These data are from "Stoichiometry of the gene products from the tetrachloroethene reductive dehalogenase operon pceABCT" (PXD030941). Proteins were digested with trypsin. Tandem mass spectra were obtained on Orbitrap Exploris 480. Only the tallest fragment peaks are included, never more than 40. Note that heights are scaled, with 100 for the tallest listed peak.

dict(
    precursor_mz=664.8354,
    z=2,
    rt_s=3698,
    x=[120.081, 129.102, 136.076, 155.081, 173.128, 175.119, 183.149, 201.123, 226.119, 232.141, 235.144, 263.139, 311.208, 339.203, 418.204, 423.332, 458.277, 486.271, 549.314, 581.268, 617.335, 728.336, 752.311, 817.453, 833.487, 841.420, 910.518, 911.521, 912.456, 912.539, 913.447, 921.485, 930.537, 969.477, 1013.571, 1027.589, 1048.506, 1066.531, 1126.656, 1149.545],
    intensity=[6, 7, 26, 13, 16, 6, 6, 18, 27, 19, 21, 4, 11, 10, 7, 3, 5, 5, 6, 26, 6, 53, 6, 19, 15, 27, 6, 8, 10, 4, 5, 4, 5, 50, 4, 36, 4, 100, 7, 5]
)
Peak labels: 120.08 immonium F, 136.08 immonium Y, 155.08 PG internal, 175.12 y1, 226.12 PGA internal, 232.14 y2, 235.14 a2, 263.14 b2, 339.20 PGAL internal, 418.20 y4, 486.27 PGALF internal, 581.27 y5, 728.34 y6, 841.42 y7, 912.46 y8, 969.48 y9, 1066.53 y10
Peptide call: YVPGALFYADGR [99%]
Explained intensity: 67%
Residues whose order the peaks leave open: Y1-V2, A9-D10